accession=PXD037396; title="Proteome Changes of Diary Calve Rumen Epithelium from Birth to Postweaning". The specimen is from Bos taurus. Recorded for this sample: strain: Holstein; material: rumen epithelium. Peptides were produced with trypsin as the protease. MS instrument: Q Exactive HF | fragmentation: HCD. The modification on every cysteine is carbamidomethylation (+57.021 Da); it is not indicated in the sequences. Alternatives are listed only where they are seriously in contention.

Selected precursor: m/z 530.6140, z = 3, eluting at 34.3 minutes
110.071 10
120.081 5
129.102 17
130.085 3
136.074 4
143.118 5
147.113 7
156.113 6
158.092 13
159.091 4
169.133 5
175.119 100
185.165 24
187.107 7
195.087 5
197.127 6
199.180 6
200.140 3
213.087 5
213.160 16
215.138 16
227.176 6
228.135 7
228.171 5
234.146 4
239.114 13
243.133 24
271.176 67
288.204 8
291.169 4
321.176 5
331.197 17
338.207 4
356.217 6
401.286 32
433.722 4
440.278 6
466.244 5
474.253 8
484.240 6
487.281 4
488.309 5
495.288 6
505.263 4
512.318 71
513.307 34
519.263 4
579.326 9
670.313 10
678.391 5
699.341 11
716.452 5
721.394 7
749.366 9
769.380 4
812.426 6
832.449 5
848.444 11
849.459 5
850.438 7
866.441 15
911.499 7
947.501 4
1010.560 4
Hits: {"NPDVGLKPVWYSSK": "90%"}
Precursor mass error: -3.0 ppm
Share of listed intensity explained: 11%
Backbone bonds with an ion: 7 of 13
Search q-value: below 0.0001
Protein: Bifunctional glutamate/proline--tRNA ligase (EPRS1, A0AAA9TMZ2)
Observed mass: 1588.820 Da
Peak labels:
mz,ion
147.113,y1
234.146,y2
321.176,y3
484.240,y4
670.313,y5
769.380,y6
866.441,y7
433.722,y7(2+)
129.102,y1-H2O
130.085,y1-NH3
136.074,immonium Y
159.091,immonium W